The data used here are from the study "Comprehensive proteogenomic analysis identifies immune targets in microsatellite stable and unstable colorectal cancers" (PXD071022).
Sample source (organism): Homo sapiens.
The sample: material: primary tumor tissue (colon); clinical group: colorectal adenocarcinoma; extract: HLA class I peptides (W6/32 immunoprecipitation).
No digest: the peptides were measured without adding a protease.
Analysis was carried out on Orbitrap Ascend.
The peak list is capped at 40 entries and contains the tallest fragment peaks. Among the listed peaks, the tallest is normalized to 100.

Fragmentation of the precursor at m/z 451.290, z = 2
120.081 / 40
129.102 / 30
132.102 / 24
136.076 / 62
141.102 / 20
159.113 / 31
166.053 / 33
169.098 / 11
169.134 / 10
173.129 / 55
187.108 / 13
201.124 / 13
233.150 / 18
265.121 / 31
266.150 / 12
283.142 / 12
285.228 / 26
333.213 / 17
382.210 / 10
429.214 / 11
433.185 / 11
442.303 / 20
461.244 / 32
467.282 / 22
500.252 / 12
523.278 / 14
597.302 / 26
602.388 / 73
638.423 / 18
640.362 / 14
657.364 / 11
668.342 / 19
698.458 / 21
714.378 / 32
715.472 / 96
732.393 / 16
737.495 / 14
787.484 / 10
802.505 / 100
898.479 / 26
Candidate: VSLGLVVSK
ID confidence: secure
Lower-ranked matches: none close
Backbone bonds with an ion: 4 of 8
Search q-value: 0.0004
Protein: Zinc finger protein 267 (ZNF267, Q14586)
Protein positions: 41-49
Taxon: Homo sapiens
Peak identities: 333.213 = y3 | 602.388 = y6 | 715.472 = y7 | 802.505 = y8 | 187.108 = b2 | 129.102 = y1-H2O | 169.098 = b2-H2O | 159.113 = a2